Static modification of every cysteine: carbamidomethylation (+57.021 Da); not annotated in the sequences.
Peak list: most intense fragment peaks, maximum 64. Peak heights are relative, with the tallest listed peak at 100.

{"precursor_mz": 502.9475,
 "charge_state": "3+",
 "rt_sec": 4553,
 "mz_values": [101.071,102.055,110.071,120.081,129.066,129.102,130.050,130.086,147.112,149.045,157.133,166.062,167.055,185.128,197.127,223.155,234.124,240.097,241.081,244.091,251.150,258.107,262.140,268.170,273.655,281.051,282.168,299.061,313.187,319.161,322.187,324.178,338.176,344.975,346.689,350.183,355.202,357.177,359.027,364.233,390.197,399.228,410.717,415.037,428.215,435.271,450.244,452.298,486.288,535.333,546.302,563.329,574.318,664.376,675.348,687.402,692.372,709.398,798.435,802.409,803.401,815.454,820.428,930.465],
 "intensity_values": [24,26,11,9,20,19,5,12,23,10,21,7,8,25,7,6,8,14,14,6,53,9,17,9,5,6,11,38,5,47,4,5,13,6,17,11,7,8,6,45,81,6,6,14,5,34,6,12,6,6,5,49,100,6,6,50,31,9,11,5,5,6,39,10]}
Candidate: LHLAQEQLALAGDK
Confidence: confident
Could also be: none
Monoisotopic mass: 1505.8202 Da
Share of listed intensity explained: 81%
Bonds covered: 11 of 13
Fragment annotation: 101.071 Imm-Q; 102.055 Imm-E; 110.071 Imm-H; 129.066 int(AG); 129.102 y1-H2O; 130.086 y1-NH3; 147.112 y1; 157.133 int(LA-CO); 185.128 int(LA); 223.155 a2; 240.097 int(QE-H2O); 244.091 int(AGD); 251.150 b2; 258.107 int(QE); 262.140 y2; 273.655 b5-NH3++; 282.168 b5++; 313.187 int(LAQ); 319.161 y3; 322.187 int(HLA); 338.176 b6-NH3++; 346.689 b6++; 357.177 int(LAGD); 364.233 b3; 390.197 y4; 399.228 y8-H2O++; 410.717 b7++; 435.271 b4; 450.244 int(HLAQ); 535.333 a5; 546.302 b5-NH3; 563.329 b5; 574.318 y6; 664.376 a6; 675.348 b6-NH3; 687.402 y7; 692.372 b6; 798.435 y8-NH3; 803.401 b7-NH3; 815.454 y8; 820.428 b7

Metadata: Sample origin: Homo sapiens. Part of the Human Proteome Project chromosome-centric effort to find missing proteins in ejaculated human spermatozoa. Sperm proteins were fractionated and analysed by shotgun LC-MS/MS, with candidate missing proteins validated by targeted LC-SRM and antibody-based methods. Experimental condition: material: ejaculated spermatozoa. Proteolysis: trypsin. MS/MS fragmentation: HCD.